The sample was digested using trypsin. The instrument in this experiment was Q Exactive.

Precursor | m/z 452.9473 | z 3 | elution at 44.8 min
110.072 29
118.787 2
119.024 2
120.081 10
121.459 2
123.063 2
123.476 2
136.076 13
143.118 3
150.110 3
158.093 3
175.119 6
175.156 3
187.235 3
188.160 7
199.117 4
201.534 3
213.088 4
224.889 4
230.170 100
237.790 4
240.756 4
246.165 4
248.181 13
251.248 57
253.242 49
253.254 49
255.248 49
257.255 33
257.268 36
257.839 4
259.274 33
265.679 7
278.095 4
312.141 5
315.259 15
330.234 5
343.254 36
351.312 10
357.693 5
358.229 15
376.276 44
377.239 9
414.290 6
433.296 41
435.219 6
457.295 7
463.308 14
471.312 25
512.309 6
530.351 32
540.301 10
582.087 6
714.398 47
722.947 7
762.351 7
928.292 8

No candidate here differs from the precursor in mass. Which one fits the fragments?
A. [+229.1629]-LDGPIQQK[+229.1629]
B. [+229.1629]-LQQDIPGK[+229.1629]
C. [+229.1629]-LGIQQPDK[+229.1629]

B, that is, [+229.1629]-LQQDIPGK[+229.1629]. Matches among the b and y ions: 2 for A, 7 for B and 2 for C.

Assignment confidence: 0.98
Identified fragments:
m/z 376.276: y1 +K[+229.1629]
m/z 433.296: y2 +G
m/z 530.351: y3 +P
m/z 265.679: y3^2+
m/z 343.254: b1 +[+229.1629]-L
m/z 471.312: b2 +Q
m/z 714.398: b4 +QD
m/z 315.259: a1
m/z 230.170: tag ion